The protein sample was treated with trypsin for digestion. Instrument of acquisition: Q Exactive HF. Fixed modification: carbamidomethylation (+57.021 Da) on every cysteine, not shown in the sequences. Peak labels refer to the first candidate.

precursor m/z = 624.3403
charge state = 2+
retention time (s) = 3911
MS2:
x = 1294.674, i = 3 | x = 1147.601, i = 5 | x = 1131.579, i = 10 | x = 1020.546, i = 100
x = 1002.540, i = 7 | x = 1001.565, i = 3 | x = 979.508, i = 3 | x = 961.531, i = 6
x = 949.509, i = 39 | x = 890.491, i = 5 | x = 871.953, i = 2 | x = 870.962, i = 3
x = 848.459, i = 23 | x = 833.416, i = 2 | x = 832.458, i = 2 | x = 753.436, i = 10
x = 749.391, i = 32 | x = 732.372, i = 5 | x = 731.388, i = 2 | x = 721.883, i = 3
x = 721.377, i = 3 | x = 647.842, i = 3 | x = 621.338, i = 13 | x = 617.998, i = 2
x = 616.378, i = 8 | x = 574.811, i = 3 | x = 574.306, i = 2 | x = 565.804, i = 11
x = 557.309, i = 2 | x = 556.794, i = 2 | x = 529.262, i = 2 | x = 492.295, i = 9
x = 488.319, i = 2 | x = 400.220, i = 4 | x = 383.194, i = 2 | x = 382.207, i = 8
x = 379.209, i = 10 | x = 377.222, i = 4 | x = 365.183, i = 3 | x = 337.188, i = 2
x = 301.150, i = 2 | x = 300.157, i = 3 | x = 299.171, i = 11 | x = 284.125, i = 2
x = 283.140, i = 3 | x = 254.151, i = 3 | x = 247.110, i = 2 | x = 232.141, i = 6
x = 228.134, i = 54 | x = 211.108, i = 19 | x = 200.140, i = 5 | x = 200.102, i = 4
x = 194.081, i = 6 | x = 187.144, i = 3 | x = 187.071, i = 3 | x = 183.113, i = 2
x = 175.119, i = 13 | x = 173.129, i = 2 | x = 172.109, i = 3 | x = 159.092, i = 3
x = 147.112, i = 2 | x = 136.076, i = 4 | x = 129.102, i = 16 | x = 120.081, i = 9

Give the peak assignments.
y(9) = 1020.546 | b(2) = 228.134 | y(8) = 949.509 | y(6) = 749.391 | y(7) = 848.459 | b(2)-NH3 = 211.108 | y(5) = 621.338 | y(1) = 175.119 | y(10)-H2O^2+ = 565.804 | b(3) = 299.171 | y(10)-NH3 = 1131.579 | y(3) = 379.209 | imm(F) = 120.081 | y(4) = 492.295 | b(4)-H2O = 382.207 | y(9)-H2O = 1002.540 | y(2) = 232.141 | y(6)-NH3 = 732.372 | a(2) = 200.140 | int QA = 200.102 | b(4) = 400.220 | y(10)^2+ = 574.811 | int QA-CO = 172.109 | int QAT-H2O = 283.140 | b(4)-NH3 = 383.194 | y(6)-H2O = 731.388 | int QAT = 301.150

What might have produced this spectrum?
VQATVQEIFGR [0.99]
Probably co-isolated: KGELFFWAHHQLTVR (3+, m/z 623.67): y(4) = 488.319 | y(5) = 616.378 | y(6) = 753.436 | y(7) = 890.491 | y(8) = 961.531 | b(8) = 979.508 | y(10) = 1294.674